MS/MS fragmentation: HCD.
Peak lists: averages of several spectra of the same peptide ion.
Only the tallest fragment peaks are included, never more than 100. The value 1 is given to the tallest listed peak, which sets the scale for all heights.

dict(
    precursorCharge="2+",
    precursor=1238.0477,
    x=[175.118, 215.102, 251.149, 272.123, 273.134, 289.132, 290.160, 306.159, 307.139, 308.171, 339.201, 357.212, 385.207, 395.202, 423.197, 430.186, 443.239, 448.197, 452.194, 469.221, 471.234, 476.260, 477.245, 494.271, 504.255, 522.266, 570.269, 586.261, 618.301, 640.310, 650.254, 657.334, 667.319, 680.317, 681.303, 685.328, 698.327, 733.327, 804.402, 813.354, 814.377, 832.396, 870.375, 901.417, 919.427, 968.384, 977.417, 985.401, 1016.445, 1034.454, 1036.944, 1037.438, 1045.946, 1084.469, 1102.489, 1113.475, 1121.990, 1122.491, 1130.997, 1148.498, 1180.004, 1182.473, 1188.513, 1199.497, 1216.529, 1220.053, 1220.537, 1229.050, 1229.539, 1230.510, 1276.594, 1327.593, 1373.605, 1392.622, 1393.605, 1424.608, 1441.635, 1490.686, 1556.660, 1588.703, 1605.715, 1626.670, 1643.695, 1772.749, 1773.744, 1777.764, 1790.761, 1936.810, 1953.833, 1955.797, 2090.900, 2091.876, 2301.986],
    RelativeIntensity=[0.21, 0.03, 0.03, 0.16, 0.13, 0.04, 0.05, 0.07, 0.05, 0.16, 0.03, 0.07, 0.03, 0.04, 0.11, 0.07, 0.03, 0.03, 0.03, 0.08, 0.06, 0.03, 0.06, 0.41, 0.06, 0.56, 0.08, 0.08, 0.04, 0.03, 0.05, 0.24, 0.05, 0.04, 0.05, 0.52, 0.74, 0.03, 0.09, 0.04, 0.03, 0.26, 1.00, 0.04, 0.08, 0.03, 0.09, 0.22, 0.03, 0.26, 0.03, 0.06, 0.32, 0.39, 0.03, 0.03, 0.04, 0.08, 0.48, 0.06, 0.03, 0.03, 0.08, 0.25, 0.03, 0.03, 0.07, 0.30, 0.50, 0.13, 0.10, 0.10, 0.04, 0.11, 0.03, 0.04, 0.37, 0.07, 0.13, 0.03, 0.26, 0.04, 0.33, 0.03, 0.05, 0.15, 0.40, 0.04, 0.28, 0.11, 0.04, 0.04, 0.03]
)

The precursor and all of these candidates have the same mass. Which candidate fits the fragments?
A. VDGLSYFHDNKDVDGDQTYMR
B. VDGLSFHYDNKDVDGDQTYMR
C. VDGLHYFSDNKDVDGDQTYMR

Pick C, VDGLHYFSDNKDVDGDQTYMR. b and y ions matched in the spectrum: 28 for A, 28 for B and 34 for C.

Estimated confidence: secure
Fragment matches: 175.118 -> y(1), 215.102 -> b(2), 251.149 -> int. LH, 272.123 -> b(3), 289.132 -> y(2)-NH3, 306.159 -> y(2), 308.171 -> int. GLH, 357.212 -> a(4), 385.207 -> b(4), 423.197 -> int. DGLH, 448.197 -> int. HYF, 452.194 -> y(3)-NH3, 469.221 -> y(3), 471.234 -> int. GLHY, 494.271 -> a(5), 504.255 -> b(5)-H2O, 522.266 -> b(5), 570.269 -> y(4), 657.334 -> a(6), 667.319 -> b(6)-H2O, 680.317 -> y(5)-H2O, 681.303 -> y(5)-NH3, 685.328 -> b(6), 698.327 -> y(5), 804.402 -> a(7), 813.354 -> y(6), 832.396 -> b(7), 870.375 -> y(7), 901.417 -> b(8)-H2O, 919.427 -> b(8), 968.384 -> y(8)-NH3, 977.417 -> y(16)²⁺, 985.401 -> y(8), 1016.445 -> b(9)-H2O, 1034.454 -> b(9), 1036.944 -> y(17)-H2O²⁺, 1037.438 -> y(17)-NH3²⁺, 1045.946 -> y(17)²⁺, 1084.469 -> y(9), 1102.489 -> y(18)²⁺, 1121.990 -> y(19)-H2O²⁺, 1122.491 -> y(19)-NH3²⁺, 1130.997 -> y(19)²⁺, 1148.498 -> b(10), 1180.004 -> y(20)-NH3²⁺, 1182.473 -> y(10)-NH3, 1188.513 -> y(20)²⁺, 1199.497 -> y(10), 1229.050 -> precursor-H2O²⁺, 1229.539 -> precursor-NH3²⁺, 1276.594 -> b(11), 1327.593 -> y(11), 1373.605 -> b(12)-H2O, 1424.608 -> y(12)-NH3, 1441.635 -> y(12), 1490.686 -> b(13), 1556.660 -> y(13), 1605.715 -> b(14), 1626.670 -> y(14)-NH3, 1643.695 -> y(14), 1772.749 -> y(15)-H2O, 1773.744 -> y(15)-NH3, 1777.764 -> b(16), 1790.761 -> y(15), 1936.810 -> y(16)-NH3, 1953.833 -> y(16)